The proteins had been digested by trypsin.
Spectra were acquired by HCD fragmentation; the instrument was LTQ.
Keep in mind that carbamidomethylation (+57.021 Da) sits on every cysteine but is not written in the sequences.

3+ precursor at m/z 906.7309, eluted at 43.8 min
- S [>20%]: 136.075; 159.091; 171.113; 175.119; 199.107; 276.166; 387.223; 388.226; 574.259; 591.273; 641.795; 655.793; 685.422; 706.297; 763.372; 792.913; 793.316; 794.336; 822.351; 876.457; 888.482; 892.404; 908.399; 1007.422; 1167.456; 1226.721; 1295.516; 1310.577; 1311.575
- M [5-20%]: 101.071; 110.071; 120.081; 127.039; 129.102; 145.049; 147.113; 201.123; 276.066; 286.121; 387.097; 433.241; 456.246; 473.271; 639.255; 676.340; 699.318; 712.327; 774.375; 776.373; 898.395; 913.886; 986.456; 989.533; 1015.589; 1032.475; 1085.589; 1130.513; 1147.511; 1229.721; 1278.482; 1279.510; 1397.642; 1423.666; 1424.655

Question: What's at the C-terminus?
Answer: Arginine, R.

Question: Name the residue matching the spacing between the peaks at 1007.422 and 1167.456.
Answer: The observed gap, 160.034, agrees with the residue mass of cysteine (C) with carbamidomethylation, 160.031.

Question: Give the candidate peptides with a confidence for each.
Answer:
#1 PTWNADHPIDYIQCDVSDAEDTR	almost certain

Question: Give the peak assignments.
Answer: 101.071 [immonium Q], 110.071 [immonium H], 136.075 [immonium Y], 159.091 [immonium W], 171.113 [a2], 175.119 [y1], 199.107 [b2], 276.066 [int. CD], 276.166 [y2], 574.259 [b10++], 591.273 [y5], 639.255 [y11-H2O++], 655.793 [b11++], 706.297 [y6], 712.327 [b12++], 776.373 [b13++], 822.351 [b7], 892.404 [y8], 913.886 [b15++], 1007.422 [y9], 1032.475 [b9], 1147.511 [b10], 1167.456 [y10], 1278.482 [y11-NH3], 1295.516 [y11], 1310.577 [b11], 1311.575 [b11 13C], 1423.666 [b12]

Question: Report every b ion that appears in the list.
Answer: b2, b7, b9, b10, b11, b12, b13 and b15.